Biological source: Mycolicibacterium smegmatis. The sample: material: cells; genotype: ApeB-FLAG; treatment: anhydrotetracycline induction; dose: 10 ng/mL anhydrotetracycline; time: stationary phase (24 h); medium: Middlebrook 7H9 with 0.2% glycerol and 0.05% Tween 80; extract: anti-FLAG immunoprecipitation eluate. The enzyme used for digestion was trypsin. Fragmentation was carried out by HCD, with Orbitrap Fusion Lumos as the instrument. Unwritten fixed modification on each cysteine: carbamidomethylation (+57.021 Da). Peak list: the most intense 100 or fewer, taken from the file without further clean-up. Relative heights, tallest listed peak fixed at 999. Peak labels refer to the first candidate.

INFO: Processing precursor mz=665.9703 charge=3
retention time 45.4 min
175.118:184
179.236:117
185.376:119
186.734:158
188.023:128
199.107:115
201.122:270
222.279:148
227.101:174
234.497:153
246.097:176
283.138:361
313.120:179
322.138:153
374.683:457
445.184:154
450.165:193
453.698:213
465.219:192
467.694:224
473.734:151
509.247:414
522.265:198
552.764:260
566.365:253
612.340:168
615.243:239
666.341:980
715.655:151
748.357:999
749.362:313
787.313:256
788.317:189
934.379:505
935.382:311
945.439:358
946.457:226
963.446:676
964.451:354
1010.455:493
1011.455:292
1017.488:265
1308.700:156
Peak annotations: 748.36 y6 | 963.45 y9 | 934.38 b7 | 374.68 y6^2 | 945.44 y9-H2O | 964.45 y9 iso1 | 749.36 y6 iso1 | 935.38 b7 iso1 | 787.31 b6 | 467.69 b7^2 | 522.27 y4 | 788.32 b6 iso1 | 175.12 y1 | 227.10 internal PE | 322.14 a3 | 199.11 internal TP
Sequence: YADHWNFVGGTPEEFAR
Conf.: probable, 90%
Molecular formula: C92H122N24O27; Intensity explained: 45%; Cleavages seen: 6 of 16; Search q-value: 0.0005; Residues the ladder does not order: Y1-N6, G9-T11, P12-E13, E14-A16